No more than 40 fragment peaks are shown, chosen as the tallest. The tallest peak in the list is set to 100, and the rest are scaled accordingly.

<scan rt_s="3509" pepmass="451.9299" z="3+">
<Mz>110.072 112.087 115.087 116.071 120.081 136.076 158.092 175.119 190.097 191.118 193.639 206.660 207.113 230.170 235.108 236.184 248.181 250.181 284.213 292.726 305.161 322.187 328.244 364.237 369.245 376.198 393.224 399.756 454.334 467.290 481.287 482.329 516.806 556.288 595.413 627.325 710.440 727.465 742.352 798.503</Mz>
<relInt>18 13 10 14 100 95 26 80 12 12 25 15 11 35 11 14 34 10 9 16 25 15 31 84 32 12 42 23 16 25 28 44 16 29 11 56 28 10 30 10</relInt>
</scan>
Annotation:
* 175.12 = y1 +R
* 322.19 = y2 +F
* 393.22 = y3 +A
* 556.29 = y4 +Y
* 627.33 = y5 +A
* 742.35 = y6 +D
* 193.64 = b1++ +[TMT6plex]-R
* 250.18 = b2++ +L
* 727.47 = b4 +ID
* 364.24 = b4++
* 798.50 = b5 +A
* 399.76 = b5++
* 481.29 = b6++ +Y
* 516.81 = b7++ +A
* 158.09 = y1-NH3
* 305.16 = y2-NH3
* 376.20 = y3-NH3
* 482.33 = b2-NH3
* 595.41 = b3-NH3
* 710.44 = b4-NH3
* 207.11 = internal AY-CO
* 235.11 = internal AY
* 112.09 = R-NH3 immonium
* 120.08 = F immonium
* 136.08 = Y immonium
* 230.17 = tag ion
Proposed sequence: [TMT6plex]-RLIDAYAFR
Reliability: high
Chemical formula: C60[13C]4H101N16[15N]O15
Monoisotopic mass: 1352.7768 Da
Precursor error: -6.6 ppm
Cleavages seen: 8 of 8
Taxon: Equus caballus
Measured neutral mass: 1352.768 Da
Residues the ladder does not order: none

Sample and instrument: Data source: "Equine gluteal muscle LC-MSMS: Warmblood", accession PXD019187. The sample was prepared from Equus caballus. The sample: strain: Warmblood; material: gluteus medius muscle; mixed groups: myofibrillar myopathy and control horses in one TMT10 set; extract: RIPA buffer protein extract, tryptic peptides. The digesting enzyme was trypsin. Acquired on Q Exactive HF.